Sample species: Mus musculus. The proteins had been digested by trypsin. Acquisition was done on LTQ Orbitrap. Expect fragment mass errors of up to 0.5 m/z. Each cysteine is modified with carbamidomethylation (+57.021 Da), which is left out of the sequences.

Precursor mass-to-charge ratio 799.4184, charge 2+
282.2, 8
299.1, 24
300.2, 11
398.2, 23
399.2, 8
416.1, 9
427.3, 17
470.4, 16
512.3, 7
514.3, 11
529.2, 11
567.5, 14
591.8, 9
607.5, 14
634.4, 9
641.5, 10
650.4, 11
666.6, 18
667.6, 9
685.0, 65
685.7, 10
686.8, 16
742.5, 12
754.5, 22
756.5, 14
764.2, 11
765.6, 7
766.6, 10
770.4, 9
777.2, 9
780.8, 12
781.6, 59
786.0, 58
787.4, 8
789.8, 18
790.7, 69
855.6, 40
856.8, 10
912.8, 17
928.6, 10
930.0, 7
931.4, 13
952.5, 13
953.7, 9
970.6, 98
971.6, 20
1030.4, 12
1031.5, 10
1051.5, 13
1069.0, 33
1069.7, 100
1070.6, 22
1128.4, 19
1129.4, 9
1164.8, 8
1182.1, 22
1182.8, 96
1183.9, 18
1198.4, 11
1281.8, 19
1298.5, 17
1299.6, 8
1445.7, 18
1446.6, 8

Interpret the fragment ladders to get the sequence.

The neutral mass is 1596.822 Da for the 2+ precursor at m/z 799.4184.

Reading the y ions from the C-terminus, with water plus a proton (19.018) as the start:
y? 470.4: +451.4 = a stretch that the mass alone does not identify
y? 607.5: +137.1 = H
y? 754.5: +147.0 = F
y? 855.6: +101.1 = T
y? 970.6: +115.0 = D
y? 1069.7: +99.1 = V
y? 1182.8: +113.1 = L/I
y? 1281.8: +99.0 = V
Mass difference, last y ion to MH+: 316.0 = a gap, perhaps C(+57.02) + R

The b series is read from the N-terminus and starts from a proton (1.007):
b? 416.1: +415.1 = a stretch that the mass alone does not identify
b? 529.2: +113.1 = L/I
b? 1128.4: +599.2 = a stretch that the mass alone does not identify
b? 1298.5: +170.1 = a gap, perhaps A + V, or G + L/I
b? 1445.7: +147.2 = F
Last b ion to MH+ minus water: 134.1 = a stretch that the mass alone does not identify

These steps get as far as <gap 316.0>VLVDTFH<gap 170.1>F<gap 134.1>, leaving the gaps open. L stands for leucine or isoleucine, which have the same mass.

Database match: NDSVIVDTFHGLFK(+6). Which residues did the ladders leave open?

The gap of 316.0 is NDS, calculated 316.102.
The gap of 170.1 is GL, calculated 170.106.
The gap of 134.1 is K(+6), calculated 134.115.
Whole peptide: calculated 1596.824 Da, measured 1596.822.

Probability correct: 99%
Interpreted peaks: y4 = 470.4; y5 = 607.5; y6 = 754.5; y7 = 855.6; y8 = 970.6; y9 = 1069.7; y10 = 1182.8; y10(2+) = 591.8; y11 = 1281.8; y12(2+) = 685.0; y13(2+) = 742.5; b4 = 416.1; b5 = 529.2; b10 = 1128.4; b12 = 1298.5; b13 = 1445.7; y2-H2O = 282.2; y8-H2O = 952.5; y10-H2O = 1164.8; b3-H2O = 299.1; b4-H2O = 398.2; b5-NH3 = 512.3; prec-H2O(2+) = 790.7; y7+i = 856.8; y8-H2O+i = 953.7; y8+i = 971.6; y9+i = 1070.6; b10+i = 1129.4; y10+i = 1183.9; b12+i = 1299.6; b13+i = 1446.6